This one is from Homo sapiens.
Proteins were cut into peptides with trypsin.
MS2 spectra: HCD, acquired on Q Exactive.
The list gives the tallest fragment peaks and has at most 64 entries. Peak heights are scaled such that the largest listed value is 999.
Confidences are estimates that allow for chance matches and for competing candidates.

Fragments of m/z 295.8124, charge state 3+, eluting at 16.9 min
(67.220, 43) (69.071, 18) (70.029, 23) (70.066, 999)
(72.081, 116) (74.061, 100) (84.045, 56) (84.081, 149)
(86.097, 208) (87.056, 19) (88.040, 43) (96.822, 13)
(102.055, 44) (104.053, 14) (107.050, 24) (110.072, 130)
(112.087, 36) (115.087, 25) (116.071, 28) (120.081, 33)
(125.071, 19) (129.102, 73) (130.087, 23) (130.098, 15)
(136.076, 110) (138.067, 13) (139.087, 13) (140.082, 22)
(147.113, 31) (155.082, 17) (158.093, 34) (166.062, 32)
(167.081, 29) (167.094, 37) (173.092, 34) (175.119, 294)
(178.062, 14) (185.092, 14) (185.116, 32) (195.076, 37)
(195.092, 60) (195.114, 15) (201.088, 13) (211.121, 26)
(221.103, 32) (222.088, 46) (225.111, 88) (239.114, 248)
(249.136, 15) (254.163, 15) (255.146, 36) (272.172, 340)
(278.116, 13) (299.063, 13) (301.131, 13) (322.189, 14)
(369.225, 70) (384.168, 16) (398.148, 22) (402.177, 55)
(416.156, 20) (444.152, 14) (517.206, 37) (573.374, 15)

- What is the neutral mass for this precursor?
  The expression (m/z − 1.00728) × 3 evaluates to 884.415 Da.

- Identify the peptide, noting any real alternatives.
  THYDPPR
Conf.: confident, 98%
Not ruled out: none close

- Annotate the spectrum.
    70.07 P immonium
  74.06 a(1)
  88.04 D immonium
  110.07 H immonium
  112.09 R-17 immonium
  136.08 Y immonium
  158.09 y(1)-17
  175.12 y(1)
  185.12 y(3)(2+)
  195.11 internal PP
  211.12 a(2)
  221.10 b(2)-18
  239.11 b(2)
  254.16 y(2)-18
  255.15 y(2)-17
  272.17 y(2)
  301.13 internal HY
  369.23 y(3)
  384.17 b(3)-18
  402.18 b(3)
  416.16 internal HYD
  517.21 b(4)

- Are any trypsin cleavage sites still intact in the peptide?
  No missed sites.